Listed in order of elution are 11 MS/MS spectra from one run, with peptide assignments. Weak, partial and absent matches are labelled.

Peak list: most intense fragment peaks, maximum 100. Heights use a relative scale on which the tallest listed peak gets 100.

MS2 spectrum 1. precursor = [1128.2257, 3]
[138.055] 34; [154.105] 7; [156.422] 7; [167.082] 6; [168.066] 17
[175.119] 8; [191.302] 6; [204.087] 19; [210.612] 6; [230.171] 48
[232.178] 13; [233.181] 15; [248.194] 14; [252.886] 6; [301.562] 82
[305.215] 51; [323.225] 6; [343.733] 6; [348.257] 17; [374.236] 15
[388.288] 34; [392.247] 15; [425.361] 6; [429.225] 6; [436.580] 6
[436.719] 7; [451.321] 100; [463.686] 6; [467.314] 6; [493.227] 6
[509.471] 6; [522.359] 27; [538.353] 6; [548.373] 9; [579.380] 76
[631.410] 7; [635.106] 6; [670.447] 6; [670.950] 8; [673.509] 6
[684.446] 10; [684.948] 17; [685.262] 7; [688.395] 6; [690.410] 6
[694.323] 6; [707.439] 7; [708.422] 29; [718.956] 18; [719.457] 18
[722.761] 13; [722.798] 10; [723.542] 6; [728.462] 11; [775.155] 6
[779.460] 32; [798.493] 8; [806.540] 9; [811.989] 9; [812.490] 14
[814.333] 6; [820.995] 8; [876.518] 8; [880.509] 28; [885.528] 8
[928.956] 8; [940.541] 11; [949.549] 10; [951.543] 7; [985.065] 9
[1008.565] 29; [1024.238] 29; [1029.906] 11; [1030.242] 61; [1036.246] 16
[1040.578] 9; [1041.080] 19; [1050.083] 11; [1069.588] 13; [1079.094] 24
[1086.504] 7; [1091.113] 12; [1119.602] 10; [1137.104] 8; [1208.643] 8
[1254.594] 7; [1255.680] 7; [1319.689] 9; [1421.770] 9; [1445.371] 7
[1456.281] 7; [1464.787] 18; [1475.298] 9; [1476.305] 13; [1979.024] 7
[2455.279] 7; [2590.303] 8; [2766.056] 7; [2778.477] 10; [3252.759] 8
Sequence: no peptide assigned
Observed mass: 3381.655 Da

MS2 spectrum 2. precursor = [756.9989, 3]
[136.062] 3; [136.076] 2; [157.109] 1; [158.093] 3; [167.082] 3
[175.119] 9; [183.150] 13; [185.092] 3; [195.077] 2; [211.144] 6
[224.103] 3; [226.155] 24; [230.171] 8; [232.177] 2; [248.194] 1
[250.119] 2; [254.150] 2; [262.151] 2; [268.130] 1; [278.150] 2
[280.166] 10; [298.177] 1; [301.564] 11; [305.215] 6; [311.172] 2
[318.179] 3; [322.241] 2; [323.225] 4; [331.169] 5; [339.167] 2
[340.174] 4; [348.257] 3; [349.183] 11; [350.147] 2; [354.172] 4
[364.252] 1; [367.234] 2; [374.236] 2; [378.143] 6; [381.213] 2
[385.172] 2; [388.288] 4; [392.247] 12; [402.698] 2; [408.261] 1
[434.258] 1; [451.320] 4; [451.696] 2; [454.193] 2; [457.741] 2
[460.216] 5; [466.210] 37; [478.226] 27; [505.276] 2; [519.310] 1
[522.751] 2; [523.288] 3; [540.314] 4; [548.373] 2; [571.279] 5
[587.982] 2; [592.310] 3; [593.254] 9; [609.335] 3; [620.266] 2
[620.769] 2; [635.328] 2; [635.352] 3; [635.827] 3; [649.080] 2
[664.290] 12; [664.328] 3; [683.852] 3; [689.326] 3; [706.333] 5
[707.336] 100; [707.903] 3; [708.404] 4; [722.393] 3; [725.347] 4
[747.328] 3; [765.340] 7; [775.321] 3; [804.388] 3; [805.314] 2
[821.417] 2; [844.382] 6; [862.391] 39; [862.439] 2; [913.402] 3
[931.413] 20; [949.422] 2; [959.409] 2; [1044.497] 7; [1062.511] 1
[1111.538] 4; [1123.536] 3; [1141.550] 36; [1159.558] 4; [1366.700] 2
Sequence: unidentified
Observed mass: 2267.975 Da

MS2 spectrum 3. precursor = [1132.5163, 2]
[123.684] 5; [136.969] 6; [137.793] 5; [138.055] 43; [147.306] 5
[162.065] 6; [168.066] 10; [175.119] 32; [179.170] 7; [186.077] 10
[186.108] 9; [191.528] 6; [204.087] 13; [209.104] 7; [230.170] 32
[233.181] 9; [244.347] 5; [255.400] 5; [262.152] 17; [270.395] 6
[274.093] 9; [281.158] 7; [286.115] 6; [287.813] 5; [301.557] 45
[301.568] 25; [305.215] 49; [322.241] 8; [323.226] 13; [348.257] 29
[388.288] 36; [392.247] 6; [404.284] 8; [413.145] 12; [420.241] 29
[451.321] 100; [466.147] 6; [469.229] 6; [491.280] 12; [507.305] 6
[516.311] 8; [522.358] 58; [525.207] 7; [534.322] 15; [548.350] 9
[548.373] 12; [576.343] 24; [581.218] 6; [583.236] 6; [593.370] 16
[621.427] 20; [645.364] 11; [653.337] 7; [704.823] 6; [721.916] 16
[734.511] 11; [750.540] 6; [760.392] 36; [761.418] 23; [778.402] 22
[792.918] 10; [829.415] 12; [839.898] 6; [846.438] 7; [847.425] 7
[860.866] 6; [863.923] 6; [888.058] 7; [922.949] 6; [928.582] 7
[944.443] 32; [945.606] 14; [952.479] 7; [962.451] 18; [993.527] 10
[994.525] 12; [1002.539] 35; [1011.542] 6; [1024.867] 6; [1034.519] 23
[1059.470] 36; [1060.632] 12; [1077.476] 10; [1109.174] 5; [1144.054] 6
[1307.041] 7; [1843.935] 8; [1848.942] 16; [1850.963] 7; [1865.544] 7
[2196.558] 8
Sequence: (tmtpro)-DRS(ph)DS(ph)DDQM(ox)LVAK(tmtpro)
How sure: fairly confident
Precursor error: +4.0 ppm; Backbone bonds with an ion: 6 of 12; Taxon: Mus musculus; Observed mass: 2263.018 Da; Order taken from the database: S3-M9
Fragment annotation: 451.321 = y1, 522.358 = y2, 305.215 = tag ion, 760.392 = b4-H3PO4, 420.241 = b1, 576.343 = b2, 621.427 = y3, 945.606 = y6-CH4SO, 1060.632 = y7-CH4SO, 734.511 = y4, 645.364 = b3-H3PO4, 548.350 = a2, 392.247 = a1

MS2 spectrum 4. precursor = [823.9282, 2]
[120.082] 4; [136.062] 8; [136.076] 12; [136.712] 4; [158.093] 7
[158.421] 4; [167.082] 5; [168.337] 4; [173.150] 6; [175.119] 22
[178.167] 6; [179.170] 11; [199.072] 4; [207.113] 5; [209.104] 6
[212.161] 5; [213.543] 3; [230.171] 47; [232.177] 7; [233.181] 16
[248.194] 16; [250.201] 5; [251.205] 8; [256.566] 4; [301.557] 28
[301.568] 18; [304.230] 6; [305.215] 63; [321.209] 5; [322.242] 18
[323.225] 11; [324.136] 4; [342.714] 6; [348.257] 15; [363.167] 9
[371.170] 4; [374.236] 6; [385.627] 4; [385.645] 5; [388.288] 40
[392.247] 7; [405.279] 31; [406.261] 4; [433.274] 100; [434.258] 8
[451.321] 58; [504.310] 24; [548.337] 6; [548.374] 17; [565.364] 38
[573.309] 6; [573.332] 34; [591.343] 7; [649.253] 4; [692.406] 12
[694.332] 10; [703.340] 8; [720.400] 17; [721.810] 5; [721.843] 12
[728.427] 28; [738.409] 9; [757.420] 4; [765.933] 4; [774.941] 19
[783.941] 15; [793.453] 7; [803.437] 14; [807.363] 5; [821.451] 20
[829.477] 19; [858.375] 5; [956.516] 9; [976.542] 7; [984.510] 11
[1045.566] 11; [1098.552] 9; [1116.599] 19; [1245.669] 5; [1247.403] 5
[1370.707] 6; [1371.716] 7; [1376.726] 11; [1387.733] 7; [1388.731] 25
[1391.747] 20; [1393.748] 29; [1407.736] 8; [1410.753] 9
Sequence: (tmtpro)-QAS(ph)FTYNK(tmtpro)
How sure: fairly confident
Alternatives: (tmtpro)-QASFT(ph)YNK(tmtpro) [doubtful]
Localization is not certain.
Precursor error: +3.4 ppm; Backbone bonds with an ion: 7 of 7; Taxon: Mus musculus; Observed mass: 1645.842 Da; Order taken from the database: none
Fragment annotation for the first candidate: 433.274 = b1, 305.215 = tag ion, 451.321 = y1, 565.364 = y2, 573.332 = b3-H3PO4, 405.279 = a1, 728.427 = y3, 504.310 = b2, 821.451 = b5-H3PO4, 1116.599 = y7-H3PO4, 774.941 = prec-H3PO4++, 829.477 = y4, 720.400 = b4-H3PO4, 136.076 = imm(Y), 984.510 = b6-H3PO4, 1045.566 = y6-H3PO4, 1098.552 = b7-H3PO4, 976.542 = y5, 548.337 = y2-NH3, 120.082 = imm(F)

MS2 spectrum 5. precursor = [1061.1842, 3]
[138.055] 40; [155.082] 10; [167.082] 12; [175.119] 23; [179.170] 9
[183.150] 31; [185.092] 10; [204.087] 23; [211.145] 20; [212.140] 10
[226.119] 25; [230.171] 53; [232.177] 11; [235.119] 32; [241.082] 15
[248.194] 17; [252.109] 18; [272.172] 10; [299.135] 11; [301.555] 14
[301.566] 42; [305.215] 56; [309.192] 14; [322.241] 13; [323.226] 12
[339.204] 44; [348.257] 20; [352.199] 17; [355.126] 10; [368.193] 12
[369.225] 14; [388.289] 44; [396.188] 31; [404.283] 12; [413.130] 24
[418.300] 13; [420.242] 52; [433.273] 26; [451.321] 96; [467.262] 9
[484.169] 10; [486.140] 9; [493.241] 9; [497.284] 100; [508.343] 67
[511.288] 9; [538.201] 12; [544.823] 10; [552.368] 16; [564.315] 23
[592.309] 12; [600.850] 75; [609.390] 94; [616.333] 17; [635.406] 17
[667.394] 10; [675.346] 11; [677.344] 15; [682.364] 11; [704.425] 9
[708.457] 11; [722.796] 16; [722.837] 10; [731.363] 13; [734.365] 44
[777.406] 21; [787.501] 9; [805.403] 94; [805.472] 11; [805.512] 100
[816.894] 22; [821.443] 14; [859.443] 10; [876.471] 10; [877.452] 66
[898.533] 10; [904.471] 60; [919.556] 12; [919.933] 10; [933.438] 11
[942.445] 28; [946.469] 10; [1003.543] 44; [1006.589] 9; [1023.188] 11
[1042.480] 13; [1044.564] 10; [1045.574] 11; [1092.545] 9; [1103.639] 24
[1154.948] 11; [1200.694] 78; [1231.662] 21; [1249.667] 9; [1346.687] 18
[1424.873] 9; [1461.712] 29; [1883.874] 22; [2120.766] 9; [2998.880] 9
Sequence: (tmtpro)-DGSTRLS(ph)LDDDGNHNPPSNPVTGK(tmtpro)
How sure: fairly confident
Alternatives: (tmtpro)-DGS(ph)TRLSLDDDGNHNPPSNPVTGK(tmtpro) [doubtful]; (tmtpro)-DGST(ph)RLSLDDDGNHNPPSNPVTGK(tmtpro) [doubtful]
Localization is not certain.
Precursor error: -0.8 ppm; Backbone bonds with an ion: 12 of 23; Taxon: Mus musculus; Observed mass: 3180.531 Da; Order taken from the database: G2-R5, L6-D10, D11-N15
Fragment annotation for the first candidate: 805.512 = y5, 451.321 = y1, 609.390 = y3, 1200.694 = y9, 600.850 = y9++, 508.343 = y2, 305.215 = tag ion, 420.242 = b1, 1003.543 = b7-H3PO4, 396.188 = int. NPPS, 1461.712 = b11-H3PO4, 942.445 = b15-H3PO4++, 1103.639 = y8, 1883.874 = b15-H3PO4, 816.894 = b13-H3PO4++, 1231.662 = b9-H3PO4, 1346.687 = b10-H3PO4, 616.333 = b9-H3PO4++, 821.443 = b5, 731.363 = b11-H3PO4++, 592.309 = int. PPSNPV, 919.556 = y6, 708.457 = y4, 299.135 = int. PSN, 722.837 = b10++, 1006.589 = y7, 787.501 = y5-H2O, 493.241 = int. PPSNP

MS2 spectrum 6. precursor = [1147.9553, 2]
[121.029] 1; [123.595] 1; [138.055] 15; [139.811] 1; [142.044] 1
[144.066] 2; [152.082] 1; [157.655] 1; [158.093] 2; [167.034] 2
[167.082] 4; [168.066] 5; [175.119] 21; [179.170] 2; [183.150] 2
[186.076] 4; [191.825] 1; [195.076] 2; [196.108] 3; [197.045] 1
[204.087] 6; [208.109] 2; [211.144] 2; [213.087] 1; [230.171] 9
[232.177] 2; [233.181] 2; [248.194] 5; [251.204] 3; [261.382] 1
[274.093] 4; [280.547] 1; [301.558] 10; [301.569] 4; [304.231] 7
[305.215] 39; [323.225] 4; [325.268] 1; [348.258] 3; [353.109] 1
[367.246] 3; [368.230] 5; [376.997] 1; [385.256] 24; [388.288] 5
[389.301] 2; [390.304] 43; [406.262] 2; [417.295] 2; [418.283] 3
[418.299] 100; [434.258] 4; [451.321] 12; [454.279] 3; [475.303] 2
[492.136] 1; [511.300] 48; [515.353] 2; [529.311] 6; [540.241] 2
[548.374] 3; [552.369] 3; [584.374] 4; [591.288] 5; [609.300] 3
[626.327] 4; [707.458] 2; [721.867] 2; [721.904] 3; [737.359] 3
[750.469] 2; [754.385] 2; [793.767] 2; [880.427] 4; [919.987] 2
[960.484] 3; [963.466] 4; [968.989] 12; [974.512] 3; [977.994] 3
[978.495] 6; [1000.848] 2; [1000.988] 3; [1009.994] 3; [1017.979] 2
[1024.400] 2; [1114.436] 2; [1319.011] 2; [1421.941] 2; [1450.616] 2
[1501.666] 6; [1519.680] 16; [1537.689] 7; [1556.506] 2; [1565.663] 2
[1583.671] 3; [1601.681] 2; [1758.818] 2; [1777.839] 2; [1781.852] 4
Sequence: unidentified
Observed mass: 2293.896 Da

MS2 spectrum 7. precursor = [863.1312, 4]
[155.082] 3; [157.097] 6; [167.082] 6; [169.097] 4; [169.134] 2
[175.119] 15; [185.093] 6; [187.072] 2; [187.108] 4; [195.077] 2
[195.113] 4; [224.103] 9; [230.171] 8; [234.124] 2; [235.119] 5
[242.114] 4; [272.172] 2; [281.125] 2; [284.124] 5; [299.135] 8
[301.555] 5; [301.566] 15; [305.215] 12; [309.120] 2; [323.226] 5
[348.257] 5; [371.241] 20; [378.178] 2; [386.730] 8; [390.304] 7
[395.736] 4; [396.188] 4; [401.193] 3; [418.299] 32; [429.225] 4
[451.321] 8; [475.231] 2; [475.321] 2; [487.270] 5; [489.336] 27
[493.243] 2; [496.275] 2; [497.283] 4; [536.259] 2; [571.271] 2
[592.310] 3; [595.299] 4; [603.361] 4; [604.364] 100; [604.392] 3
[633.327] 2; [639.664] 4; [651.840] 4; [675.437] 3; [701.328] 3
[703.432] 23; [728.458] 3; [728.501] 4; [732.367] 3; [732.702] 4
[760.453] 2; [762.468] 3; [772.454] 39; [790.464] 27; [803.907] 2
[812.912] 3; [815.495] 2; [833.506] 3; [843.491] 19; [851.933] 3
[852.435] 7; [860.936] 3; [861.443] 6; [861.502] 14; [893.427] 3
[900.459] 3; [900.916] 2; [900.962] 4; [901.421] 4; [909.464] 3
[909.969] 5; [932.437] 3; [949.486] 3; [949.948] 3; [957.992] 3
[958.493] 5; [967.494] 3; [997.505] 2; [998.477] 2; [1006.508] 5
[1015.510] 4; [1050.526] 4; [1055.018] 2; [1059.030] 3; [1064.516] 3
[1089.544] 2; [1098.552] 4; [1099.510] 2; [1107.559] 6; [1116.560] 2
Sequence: no confident match
Observed mass: 3448.496 Da

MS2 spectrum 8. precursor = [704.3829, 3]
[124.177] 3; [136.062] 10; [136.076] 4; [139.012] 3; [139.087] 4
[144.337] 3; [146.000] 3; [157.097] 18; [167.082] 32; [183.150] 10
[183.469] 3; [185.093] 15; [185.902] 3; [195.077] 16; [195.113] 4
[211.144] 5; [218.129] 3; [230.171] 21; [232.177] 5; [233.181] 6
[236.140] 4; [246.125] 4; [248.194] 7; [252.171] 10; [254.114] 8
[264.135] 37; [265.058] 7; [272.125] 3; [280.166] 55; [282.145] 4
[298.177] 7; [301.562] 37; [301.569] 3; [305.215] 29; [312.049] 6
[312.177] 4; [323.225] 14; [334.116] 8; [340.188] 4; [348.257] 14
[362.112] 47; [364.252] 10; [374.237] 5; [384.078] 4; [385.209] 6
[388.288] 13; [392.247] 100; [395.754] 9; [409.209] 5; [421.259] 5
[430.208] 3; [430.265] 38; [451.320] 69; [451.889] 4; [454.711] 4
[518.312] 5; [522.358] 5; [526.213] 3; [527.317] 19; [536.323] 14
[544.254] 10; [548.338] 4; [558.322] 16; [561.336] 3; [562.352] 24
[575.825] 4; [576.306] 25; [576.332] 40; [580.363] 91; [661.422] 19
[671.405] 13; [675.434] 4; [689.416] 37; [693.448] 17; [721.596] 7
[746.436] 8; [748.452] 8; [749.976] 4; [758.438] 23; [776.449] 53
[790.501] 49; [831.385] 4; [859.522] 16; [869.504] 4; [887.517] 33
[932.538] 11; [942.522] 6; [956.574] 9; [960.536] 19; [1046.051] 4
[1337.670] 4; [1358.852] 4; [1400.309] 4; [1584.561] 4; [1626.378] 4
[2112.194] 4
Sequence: (tmtpro)-SPSLSPSPPS(ph)PIEK(tmtpro)
How sure: confident
Precursor error: +2.9 ppm; Backbone bonds with an ion: 9 of 13; Taxon: Mus musculus; Observed mass: 2110.127 Da; Order taken from the database: P2-S3, P6-S7, P8-S10
Fragment annotation: 392.247 = b1, 580.363 = y2, 451.320 = y1, 280.166 = int. PSL-H2O, 776.449 = b5, 790.501 = y4, 362.112 = int. PPS(ph), 576.332 = b3, 430.265 = y5-H3PO4++, 689.416 = b4, 264.135 = int. PSP-H2O, 167.082 = int. PS-H2O, 305.215 = tag ion, 576.306 = y7++, 562.352 = y2-H2O, 758.438 = b5-H2O, 527.317 = y7-H3PO4++, 661.422 = a4, 960.536 = b7, 157.097 = int. PS-CO, 693.448 = y3, 558.322 = b3-H2O, 859.522 = y5-H3PO4, 185.093 = int. PS, 671.405 = b4-H2O, 932.538 = a7, 183.150 = int. PI-CO, 364.252 = a1, 395.754 = y4++, 956.574 = y6-H3PO4, 748.452 = a5, 254.114 = int. SPS-H2O, 298.177 = int. PSL, 265.058 = int. PS(ph), 385.209 = int. PSLS, 942.522 = b7-H2O, 211.144 = int. PI, 195.113 = int. PP, 282.145 = int. PSP, 675.434 = y3-H2O, 548.338 = a3, 340.188 = int. PIE, 272.125 = int. SPS

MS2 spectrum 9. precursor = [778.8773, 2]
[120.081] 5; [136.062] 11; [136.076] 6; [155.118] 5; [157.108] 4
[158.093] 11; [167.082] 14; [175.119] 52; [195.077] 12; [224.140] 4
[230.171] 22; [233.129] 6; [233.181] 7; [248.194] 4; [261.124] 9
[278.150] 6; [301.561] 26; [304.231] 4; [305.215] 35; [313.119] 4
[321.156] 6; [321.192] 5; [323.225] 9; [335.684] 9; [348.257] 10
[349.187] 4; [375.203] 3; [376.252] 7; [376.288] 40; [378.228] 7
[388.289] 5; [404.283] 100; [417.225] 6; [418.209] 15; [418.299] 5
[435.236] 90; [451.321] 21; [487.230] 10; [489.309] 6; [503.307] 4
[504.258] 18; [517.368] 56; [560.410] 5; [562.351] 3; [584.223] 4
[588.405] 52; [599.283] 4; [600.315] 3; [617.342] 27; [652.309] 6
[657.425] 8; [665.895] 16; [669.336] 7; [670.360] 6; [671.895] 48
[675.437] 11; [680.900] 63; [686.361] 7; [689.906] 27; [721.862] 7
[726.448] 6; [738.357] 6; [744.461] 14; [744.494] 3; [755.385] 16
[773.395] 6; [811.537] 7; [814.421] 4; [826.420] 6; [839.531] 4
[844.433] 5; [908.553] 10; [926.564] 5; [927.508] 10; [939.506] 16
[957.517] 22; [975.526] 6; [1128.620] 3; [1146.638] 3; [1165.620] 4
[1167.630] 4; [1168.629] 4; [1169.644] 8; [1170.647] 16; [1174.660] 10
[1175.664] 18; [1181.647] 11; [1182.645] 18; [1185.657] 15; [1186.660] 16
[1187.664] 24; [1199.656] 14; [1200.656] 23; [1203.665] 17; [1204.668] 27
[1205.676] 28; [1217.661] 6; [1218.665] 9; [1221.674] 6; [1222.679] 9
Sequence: (tmtpro)-VLASS(ph)LS(ph)PYR
How sure: fairly confident
Precursor error: +1.8 ppm; Backbone bonds with an ion: 6 of 9; Taxon: Mus musculus; Observed mass: 1555.740 Da; Order taken from the database: S5-S7, P8-Y9
Fragment annotation: 404.283 = b1, 435.236 = y3, 517.368 = b2, 588.405 = b3, 175.119 = y1, 376.288 = a1, 305.215 = tag ion, 617.342 = y5-H3PO4, 504.258 = y4-H3PO4, 418.209 = y3-NH3, 744.461 = b5-H3PO4, 675.437 = b4, 158.093 = y1-NH3, 657.425 = b4-H2O, 321.156 = y2-NH3, 417.225 = y3-H2O, 136.076 = imm(Y), 560.410 = a3, 157.108 = y1-H2O, 584.223 = y4-H2O

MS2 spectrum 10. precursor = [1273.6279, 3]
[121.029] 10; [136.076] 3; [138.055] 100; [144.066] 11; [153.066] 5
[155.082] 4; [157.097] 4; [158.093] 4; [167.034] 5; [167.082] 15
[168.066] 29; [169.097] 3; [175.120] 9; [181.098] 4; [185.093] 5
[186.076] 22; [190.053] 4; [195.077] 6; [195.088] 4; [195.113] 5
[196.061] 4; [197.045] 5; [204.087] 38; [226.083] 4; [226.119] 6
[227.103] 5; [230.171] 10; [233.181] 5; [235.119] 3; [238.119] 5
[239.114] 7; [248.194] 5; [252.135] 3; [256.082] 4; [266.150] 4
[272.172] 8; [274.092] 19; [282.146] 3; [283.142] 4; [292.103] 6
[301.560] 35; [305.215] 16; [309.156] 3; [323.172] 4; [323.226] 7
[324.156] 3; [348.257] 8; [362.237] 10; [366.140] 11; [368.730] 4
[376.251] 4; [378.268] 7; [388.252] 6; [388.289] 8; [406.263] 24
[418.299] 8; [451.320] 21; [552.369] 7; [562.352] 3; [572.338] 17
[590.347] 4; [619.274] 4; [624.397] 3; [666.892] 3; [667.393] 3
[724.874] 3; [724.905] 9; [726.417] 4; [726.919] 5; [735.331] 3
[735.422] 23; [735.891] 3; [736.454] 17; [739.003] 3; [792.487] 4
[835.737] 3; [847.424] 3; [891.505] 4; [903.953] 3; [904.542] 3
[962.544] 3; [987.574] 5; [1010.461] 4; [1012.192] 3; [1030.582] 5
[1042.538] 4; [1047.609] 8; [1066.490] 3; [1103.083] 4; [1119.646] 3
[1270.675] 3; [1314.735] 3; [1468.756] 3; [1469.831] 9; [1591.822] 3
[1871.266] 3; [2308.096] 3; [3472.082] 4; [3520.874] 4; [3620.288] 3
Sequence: unidentified
Observed mass: 3817.862 Da

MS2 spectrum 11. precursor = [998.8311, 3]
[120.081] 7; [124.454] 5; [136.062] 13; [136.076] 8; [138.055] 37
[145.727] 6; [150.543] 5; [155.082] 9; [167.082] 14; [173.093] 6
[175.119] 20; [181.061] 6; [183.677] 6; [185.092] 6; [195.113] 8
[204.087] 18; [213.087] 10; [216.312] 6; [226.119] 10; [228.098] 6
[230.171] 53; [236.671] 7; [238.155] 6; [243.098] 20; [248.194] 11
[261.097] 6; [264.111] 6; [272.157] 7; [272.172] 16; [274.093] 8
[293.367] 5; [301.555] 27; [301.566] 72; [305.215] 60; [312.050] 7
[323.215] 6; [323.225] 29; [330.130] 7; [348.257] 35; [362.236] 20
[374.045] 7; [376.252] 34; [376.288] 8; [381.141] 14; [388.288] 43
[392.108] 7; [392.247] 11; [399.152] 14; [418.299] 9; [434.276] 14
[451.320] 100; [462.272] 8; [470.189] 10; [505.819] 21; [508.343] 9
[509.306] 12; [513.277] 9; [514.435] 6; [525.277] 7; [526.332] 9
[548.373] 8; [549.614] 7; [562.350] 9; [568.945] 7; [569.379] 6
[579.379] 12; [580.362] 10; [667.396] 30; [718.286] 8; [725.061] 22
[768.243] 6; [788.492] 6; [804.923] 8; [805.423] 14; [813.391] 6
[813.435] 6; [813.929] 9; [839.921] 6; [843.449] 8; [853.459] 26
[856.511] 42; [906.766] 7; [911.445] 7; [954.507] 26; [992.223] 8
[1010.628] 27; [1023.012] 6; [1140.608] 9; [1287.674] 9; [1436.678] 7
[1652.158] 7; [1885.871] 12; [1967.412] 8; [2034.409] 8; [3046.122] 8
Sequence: [+304.2071]-GFK[+304.2071]S[+79.9663]PPC[+58.0055]EDFSVTGESEK[+304.2071]
How sure: fairly confident
Taxon: Mus musculus; Observed mass: 2993.471 Da
Fragment annotation: 451.320 = y1, 305.215 = tag ion, 667.396 = y3, 1010.628 = b4-H3PO4, 954.507 = y6, 853.459 = y5, 505.819 = b4-H3PO4++, 362.236 = b1, 509.306 = b2, 580.362 = y2, 562.350 = y2-H2O, 1287.674 = y9, 1140.608 = y8, 120.081 = imm(F)

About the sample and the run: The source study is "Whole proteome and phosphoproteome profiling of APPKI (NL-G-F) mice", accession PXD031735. This sample is of Mus musculus origin. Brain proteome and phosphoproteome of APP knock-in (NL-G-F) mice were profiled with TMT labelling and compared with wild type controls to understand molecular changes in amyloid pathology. Brains lysed, digested, labeled with 16 TMT tags and pooled; basic pH RP fractionation, 95% phosphopeptide enrichment and 5% whole proteome; nano-LC 2.5 h (proteome) or 4 h (phospho) gradient on Q Exactive HF. Experimental condition: material: brain. Digest: trypsin. Tandem mass spectra were obtained on Q Exactive HF by means of HCD fragmentation.